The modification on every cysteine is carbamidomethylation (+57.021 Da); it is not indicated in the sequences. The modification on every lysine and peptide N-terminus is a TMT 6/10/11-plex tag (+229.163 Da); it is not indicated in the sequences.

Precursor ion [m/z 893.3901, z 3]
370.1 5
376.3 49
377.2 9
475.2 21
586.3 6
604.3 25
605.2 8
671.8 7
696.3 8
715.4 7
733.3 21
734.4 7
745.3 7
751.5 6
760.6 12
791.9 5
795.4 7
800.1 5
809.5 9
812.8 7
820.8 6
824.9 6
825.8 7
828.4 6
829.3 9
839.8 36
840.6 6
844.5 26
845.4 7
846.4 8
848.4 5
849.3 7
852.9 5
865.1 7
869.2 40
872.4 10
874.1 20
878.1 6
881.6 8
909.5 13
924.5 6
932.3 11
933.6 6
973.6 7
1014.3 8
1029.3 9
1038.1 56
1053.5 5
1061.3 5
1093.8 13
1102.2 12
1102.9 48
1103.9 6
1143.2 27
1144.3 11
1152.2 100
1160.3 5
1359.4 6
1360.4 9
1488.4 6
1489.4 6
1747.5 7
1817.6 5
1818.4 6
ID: AES(ph)SDSGAESEEEEAQEEVK, 45%; else AESS(ph)DSGAESEEEEAQEEVK, 45%
Too few site-determining ions to place the modification firmly.
Protein: Acyl-CoA-binding domain-containing protein 5 (ACBD5, Q5T8D3)
What each peak is for the first candidate: y1 (376.3), y1 isotope (377.2), y2 (475.2), y3 (604.3), y3 isotope (605.2), y4-H2O (715.4), y4 (733.3), y4 isotope (734.4), b13-H3PO4²⁺ (760.6), b13²⁺ (809.5), b14-H3PO4²⁺ (824.9), b14²⁺ (874.1), b15²⁺ (909.5), b16-H3PO4²⁺ (924.5), y6 (932.3), b8 (1014.3), b17-H2O²⁺ or b17-NH3²⁺ (1029.3), b17²⁺ (1038.1), b18-H3PO4²⁺ (1053.5), y7 (1061.3), b18-H2O²⁺ or b18-NH3²⁺ (1093.8), b18²⁺ (1102.2), b9 or b19-H2O²⁺ (1143.2), b19²⁺ (1152.2), b11 (1359.4), b12 (1488.4), b12 isotope (1489.4), b15 (1817.6), b15 isotope (1818.4)

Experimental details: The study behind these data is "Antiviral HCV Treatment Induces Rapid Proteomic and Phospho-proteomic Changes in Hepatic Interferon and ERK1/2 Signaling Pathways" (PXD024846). This sample is of Homo sapiens origin. The sample: material: liver biopsy; clinical group: chronic hepatitis C virus infection; treatment: before and after direct-acting antiviral therapy mixed in TMT plex. The data come from Orbitrap Fusion. Fragments were measured at unit resolution, so match them within 0.5 m/z.